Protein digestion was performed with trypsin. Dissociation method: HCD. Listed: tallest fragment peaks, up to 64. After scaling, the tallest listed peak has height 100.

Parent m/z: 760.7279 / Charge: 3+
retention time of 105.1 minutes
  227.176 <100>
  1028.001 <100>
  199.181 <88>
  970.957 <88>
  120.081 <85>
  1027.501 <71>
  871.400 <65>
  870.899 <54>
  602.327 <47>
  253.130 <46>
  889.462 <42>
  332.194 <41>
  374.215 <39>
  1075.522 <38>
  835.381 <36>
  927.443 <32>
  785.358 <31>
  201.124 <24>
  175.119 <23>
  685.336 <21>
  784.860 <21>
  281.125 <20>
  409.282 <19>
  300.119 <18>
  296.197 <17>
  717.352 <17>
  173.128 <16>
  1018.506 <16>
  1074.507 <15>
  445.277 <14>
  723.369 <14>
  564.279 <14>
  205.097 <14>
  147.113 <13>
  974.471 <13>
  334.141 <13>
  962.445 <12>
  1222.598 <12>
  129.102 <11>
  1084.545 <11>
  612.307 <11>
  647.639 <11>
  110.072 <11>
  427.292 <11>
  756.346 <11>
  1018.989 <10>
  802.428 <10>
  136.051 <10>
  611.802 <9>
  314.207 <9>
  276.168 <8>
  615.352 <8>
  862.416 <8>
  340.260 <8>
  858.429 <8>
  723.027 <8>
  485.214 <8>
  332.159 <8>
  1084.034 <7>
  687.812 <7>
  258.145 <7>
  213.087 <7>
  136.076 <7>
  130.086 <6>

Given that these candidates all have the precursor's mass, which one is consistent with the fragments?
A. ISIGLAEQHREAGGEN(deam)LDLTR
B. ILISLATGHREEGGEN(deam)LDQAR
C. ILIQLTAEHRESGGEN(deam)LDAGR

Candidate B.

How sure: high, 99%
Peak identities: imm(H) 110.072 | IS-CO internal 173.128 | y1 175.119 | a2 199.181 | IS internal 201.124 | b2 227.176 | LIS-H2O internal 296.197 | LIS internal 314.207 | b3 340.260 | y3 374.215 | b4-H2O 409.282 | b4 427.292 | y5 602.327 | y18+++ 647.639 | y19+++ 685.336 | y12++ 687.812 | y6 717.352 | y20+++ 723.027 | y13++ 756.346 | y14++ 784.860 | y14++ M+1 785.358 | y15++ 835.381 | y16++ 870.899 | y16++ M+1 871.400 | y17++ 927.443 | y18-NH3++ 962.445 | y18++ 970.957 | y19-NH3++ 1018.989 | y19++ 1027.501 | y19++ M+1 1028.001 | y20-NH3++ 1075.522 | y20++ 1084.034 | y20++ M+1 1084.545